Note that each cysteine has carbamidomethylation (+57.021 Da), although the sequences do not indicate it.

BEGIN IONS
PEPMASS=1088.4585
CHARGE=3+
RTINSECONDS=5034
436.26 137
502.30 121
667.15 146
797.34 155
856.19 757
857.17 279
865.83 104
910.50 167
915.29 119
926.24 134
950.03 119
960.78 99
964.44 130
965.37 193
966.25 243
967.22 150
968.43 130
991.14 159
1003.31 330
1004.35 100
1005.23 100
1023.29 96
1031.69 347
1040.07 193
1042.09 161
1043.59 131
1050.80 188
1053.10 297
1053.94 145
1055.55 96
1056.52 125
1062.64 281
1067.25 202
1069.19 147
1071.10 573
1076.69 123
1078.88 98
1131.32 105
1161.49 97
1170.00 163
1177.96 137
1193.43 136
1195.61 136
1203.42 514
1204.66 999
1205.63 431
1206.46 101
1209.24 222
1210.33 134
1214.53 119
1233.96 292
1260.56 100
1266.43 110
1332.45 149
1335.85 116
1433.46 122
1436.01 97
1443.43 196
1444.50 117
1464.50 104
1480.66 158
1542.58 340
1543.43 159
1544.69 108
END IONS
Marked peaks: 436.26 -> y3 +CTR | 856.19 -> y6 +PYC | 1003.31 -> y7 +F | 502.30 -> y7++ | 1131.32 -> y8 +Q | 960.78 -> y15++ | 1233.96 -> y19++ | 797.34 -> b8 | 926.24 -> b9 +E | 1443.43 -> b13 | 1542.58 -> b14 +V | 1204.66 -> b21++ | 1195.61 -> b21-H2O++ | 857.17 -> y6 13C | 1004.35 -> y7 13C | 1444.50 -> b13 13C | 1543.43 -> b14 13C
Sequence: VEAPESAIECEEVVEDTNMQFPYCCTR - probable
Mass error: -0.8 ppm; Share of listed intensity explained: 36%; Cleavages seen: 9 of 26; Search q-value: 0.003; Measured neutral mass: 3262.354 Da

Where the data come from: Organism of origin: Pieris rapae rapae. Experimental condition: health: wild-caught adult male. The digest was prepared with trypsin. Mass spectrometer Orbitrap Fusion Lumos, fragmentation CID. Fragments were measured at unit resolution, so match them within 0.5 m/z.